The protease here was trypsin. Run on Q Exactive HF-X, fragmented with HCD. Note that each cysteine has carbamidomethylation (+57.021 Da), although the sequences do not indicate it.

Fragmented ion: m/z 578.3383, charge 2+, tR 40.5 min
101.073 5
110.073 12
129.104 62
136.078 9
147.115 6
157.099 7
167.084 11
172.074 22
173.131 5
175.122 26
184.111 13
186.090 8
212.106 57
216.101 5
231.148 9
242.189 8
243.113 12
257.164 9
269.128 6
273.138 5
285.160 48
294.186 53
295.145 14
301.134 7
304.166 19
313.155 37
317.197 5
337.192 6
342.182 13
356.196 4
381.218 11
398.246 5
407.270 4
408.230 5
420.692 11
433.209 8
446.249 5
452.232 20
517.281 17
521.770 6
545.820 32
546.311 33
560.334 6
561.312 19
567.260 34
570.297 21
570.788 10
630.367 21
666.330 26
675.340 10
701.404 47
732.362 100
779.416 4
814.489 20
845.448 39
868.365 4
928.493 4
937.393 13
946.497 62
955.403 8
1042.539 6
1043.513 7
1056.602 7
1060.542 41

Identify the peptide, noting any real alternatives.
VGGQIALAEAAR
Certainty: very strong

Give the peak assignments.
101.073  imm(Q)
129.104  a2
157.099  b2
175.122  y1
317.197  y3
342.182  b4
517.281  y5
630.367  y6
701.404  y7
814.489  y8
1056.602  y11

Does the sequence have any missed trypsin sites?
None were missed.

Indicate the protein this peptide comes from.
Phosphoribosylformylglycinamidine synthase subunit PurL (purL, A0A1D2LE28, Brochothrix thermosphacta), residues 477 to 488.